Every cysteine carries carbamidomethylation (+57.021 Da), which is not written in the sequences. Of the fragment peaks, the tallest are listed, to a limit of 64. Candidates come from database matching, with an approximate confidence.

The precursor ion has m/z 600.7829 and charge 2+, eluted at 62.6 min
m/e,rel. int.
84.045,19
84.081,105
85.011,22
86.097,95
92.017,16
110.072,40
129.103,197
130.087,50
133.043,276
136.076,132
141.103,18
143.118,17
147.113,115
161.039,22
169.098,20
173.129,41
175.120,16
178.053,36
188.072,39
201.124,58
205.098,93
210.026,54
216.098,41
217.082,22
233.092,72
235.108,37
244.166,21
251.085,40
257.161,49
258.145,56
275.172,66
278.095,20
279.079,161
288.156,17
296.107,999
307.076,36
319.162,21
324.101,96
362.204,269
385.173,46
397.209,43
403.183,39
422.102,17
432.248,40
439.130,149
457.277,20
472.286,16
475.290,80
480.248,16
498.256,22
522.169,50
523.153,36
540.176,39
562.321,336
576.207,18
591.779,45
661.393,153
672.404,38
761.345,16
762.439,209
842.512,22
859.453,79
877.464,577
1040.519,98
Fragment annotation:
mz,ion
147.113,y1 +K
275.172,y2 +Q
362.204,y3 +S
475.290,y4 +L
562.321,y5 +S
661.393,y6 +V
762.439,y7 +T
877.464,y8 +D
1040.519,y9 +Y
324.101,b2 +CY
439.130,b3 +D
540.176,b4 +T
129.103,y1-18
130.087,y1-17
257.161,y2-18
258.145,y2-17
457.277,y4-18
859.453,y8-18
522.169,b4-18
133.043,a1
296.107,a2
591.779,precursor-18^2
173.129,int(TV-28)
201.124,int(TV)
216.098,int(SQ)
217.082,int(DT)
288.156,int(TVS)
403.183,int(DTVS)
84.045,Imm-Q-17
84.081,Imm-K-17
86.097,Imm-L/I
136.076,Imm-Y
Possible identities:
1. CYDTVSLSQK: 99%
Mods: only the fixed ones
Formula: C50H81N13O19S
Monoisotopic mass: 1199.5492 Da
Matched intensity: 80%
Backbone bonds with an ion: 9 of 9
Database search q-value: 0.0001
Observed mass: 1199.551 Da
Order not fixed by the main ion series: none

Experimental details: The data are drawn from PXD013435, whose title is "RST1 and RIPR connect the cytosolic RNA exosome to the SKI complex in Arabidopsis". Organism: Arabidopsis thaliana. Flower buds lysed in Tris/NaCl/Triton buffer; anti-GFP (or anti-HA control) magnetic microbead IP on MACS columns; on-bead elution, trypsin digestion; nanoLC-MS/MS on EASY-nLC 1000 with Q Exactive Plus. Experimental condition: strain: Col-0; material: flower buds. Digestion was done with trypsin.